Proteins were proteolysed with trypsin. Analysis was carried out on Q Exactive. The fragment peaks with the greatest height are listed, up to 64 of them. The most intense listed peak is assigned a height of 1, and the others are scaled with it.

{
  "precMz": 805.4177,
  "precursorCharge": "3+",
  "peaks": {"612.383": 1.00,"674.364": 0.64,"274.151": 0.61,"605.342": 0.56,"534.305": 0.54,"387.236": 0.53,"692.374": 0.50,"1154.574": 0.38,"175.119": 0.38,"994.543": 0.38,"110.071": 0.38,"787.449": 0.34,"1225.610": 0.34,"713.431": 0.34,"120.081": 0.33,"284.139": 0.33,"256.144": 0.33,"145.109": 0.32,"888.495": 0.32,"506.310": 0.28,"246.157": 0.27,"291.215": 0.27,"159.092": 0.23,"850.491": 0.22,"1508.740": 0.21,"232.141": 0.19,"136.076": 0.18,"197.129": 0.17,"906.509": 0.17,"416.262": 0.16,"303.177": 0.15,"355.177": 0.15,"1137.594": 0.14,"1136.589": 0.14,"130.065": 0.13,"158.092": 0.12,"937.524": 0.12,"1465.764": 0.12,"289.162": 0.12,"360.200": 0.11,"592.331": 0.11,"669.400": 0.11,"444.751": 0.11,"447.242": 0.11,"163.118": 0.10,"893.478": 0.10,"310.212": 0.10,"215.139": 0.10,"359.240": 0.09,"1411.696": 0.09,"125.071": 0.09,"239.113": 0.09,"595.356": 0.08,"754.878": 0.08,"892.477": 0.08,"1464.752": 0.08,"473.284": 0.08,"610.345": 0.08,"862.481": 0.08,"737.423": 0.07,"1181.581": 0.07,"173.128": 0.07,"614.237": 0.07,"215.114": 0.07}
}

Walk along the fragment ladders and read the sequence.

A neutral mass of 2413.231 Da follows from the precursor at m/z 805.4177 with charge 3+.

Starting from water plus a proton (19.018), the y series reads from the C-terminus:
y1 175.119: +156.101 = R
y2 232.141: +57.022 = G
y3 303.177: +71.036 = A
y4 416.262: +113.085 = L/I
y6 612.383: +196.121 = a gap consistent with P + V
y7 713.431: +101.048 = T
y8 850.491: +137.060 = H
y9 937.524: +87.033 = S
y10 994.543: +57.019 = G
y11 1154.574: +160.031 = C(+57.02)
y12 1225.610: +71.036 = A
y13 1411.696: +186.086 = W
y14 1508.740: +97.044 = P
Subtracting the last y ion from MH+: 905.50 = a stretch of undetermined residues

b series | from N-terminus | start H+ (1.007):
b1 274.151: +273.144 = E with the terminal +144.10
b2 387.236: +113.085 = L/I
b3 534.305: +147.069 = F
b4 605.342: +71.037 = A
b5 692.374: +87.032 = S
b7 906.509: +214.135 = a gap consistent with L/I + T

Putting the steps together: [+144.1021]-ELFAS[214.135 Da]PWAC[+57.0215]GSHT[196.121 Da]LAGR. This is not a full sequence. L stands for leucine or isoleucine, which have the same mass.

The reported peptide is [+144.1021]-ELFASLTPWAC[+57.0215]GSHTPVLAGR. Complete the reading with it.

214.135: LT, 214.132 by calculation
196.121: PV, 196.121 by calculation
Whole peptide: calculated 2413.233 Da, measured 2413.231.

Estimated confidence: firm, 99%
Ions assigned: y1 175.119 | y2 232.141 | y3 303.177 | y4 416.262 | y6 612.383 | y7 713.431 | y8 850.491 | y9 937.524 | y10 994.543 | y11 1154.574 | y12 1225.610 | y13 1411.696 | y14 1508.740 | y14++ 754.878 | b1 274.151 | b2 387.236 | b3 534.305 | b4 605.342 | b5 692.374 | b7 906.509 | y1-NH3 158.092 | y2-NH3 215.114 | y6-NH3 595.356 | b5-H2O 674.364 | b6-H2O 787.449 | b7-H2O 888.495 | a1 246.157 | a2 359.240 | a3 506.310 | int(PV) 197.129 | int(LT) 215.139 | int(HT) 239.113 | int(PW-CO) 256.144 | int(PW) 284.139 | int(PVL) 310.212 | int(PWA) 355.177 | immonium H 110.071 | immonium F 120.081 | immonium W 159.092 | tag ion 145.109